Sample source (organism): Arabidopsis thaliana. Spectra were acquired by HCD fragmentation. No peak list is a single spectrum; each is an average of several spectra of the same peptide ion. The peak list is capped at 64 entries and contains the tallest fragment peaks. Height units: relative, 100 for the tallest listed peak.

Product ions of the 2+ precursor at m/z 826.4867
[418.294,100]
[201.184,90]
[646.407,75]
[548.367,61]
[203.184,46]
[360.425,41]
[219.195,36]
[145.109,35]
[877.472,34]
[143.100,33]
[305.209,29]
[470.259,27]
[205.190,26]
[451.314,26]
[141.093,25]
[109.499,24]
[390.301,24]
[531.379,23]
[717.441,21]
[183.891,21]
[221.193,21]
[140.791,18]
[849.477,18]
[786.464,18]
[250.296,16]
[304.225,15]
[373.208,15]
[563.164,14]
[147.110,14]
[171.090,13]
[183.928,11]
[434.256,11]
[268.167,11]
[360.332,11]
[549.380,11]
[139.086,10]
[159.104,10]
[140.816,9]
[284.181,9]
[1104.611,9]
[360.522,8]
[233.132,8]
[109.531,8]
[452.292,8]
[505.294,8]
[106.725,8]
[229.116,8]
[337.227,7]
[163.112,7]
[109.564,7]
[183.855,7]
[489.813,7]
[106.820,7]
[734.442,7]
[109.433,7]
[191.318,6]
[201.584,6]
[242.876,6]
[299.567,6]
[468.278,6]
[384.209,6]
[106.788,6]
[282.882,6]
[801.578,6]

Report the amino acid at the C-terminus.
It is lysine (K).

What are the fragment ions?
- 451.314: y1+
- 548.367: y2+
- 418.294: b1+
- 531.379: b2+
- 646.407: b3+
- 717.441: b4+
- 877.472: b5+
- 1104.611: b7+
- 390.301: a1+
- 849.477: a5+
- 305.209: whole tag
- 549.380: y2+ M+1

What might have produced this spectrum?
(+304.21)-LLDAC(+57.02)INPK(+304.21) (very strong)

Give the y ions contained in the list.
y1 and y2.

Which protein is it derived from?
Coproporphyrinogen-III oxidase 1, chloroplastic (CPX1, Q9LR75), residues 375 to 383.